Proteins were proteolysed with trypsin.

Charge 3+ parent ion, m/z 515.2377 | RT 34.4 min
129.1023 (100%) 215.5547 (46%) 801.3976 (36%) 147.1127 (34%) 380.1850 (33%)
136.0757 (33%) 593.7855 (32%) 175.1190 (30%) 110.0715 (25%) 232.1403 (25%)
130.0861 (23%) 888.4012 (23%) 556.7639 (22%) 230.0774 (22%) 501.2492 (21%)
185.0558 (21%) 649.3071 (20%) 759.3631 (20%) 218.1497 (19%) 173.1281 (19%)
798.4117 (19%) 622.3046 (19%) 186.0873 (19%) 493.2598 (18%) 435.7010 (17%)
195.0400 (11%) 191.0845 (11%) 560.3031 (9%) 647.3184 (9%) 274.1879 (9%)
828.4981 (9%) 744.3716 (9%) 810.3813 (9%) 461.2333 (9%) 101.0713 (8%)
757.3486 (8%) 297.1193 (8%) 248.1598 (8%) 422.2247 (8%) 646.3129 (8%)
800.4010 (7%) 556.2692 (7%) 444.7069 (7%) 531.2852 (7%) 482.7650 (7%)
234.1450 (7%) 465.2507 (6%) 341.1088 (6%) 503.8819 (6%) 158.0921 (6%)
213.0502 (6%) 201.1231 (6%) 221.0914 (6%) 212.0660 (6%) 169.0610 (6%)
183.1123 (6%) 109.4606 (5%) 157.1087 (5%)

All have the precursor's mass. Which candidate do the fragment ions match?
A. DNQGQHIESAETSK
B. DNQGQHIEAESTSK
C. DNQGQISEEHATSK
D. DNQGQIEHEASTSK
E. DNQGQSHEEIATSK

D. Matched b and y ion counts: 6 for A, 7 for B, 7 for C, 12 for D and 5 for E.

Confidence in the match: 99%
Fragment matches:
129.1023  y1-H2O
147.1127  y1
380.1850  y7++
593.7855  y11++
110.0715  imm. H
130.0861  y1-NH3
888.4012  y8
556.7639  y10-NH3++
230.0774  b2
501.2492  y9++
649.3071  y12-NH3++
759.3631  y7
622.3046  y6
186.0873  int. QG
493.2598  y5
435.7010  y8-H2O++
101.0713  imm. Q
422.2247  y4
556.2692  y10-H2O++
444.7069  y8++
234.1450  y2
341.1088  b3-NH3
158.0921  int. QG-CO
213.0502  b2-NH3
212.0660  b2-H2O